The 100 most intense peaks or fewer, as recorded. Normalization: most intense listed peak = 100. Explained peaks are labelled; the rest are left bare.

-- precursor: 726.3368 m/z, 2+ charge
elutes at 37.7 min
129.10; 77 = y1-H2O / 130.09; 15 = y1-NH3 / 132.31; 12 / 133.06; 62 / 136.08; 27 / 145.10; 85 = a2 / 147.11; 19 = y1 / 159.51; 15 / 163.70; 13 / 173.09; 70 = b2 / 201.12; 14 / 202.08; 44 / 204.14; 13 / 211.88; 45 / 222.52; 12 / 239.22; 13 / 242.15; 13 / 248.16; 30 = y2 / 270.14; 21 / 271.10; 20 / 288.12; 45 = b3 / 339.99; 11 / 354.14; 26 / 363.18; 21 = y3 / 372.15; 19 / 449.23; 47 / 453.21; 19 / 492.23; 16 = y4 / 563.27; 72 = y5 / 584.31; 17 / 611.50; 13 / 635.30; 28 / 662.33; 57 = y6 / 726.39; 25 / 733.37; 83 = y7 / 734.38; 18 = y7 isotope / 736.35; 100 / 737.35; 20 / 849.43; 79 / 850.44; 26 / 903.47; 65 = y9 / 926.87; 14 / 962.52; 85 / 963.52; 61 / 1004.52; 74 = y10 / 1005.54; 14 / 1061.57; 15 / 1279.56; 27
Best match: TADC(cam)TGLAVAEDTK, very high
Chemical formula: C58H98N16O25S; Monoisotopic mass: 1450.6610 Da; Precursor error: -1.3 ppm; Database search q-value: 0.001; Species: Clostridioides difficile; Precursor neutral mass: 1450.659 Da; Stretches of unproven order: T1-A2, G6-L7

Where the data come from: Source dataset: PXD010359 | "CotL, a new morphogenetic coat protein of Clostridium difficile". Origin (species): Clostridioides difficile 630. The sample: strain: 630; material: spores; extract: total spore proteins, urea 8 M. The proteins had been digested by trypsin. Acquisition: HCD on Q Exactive HF.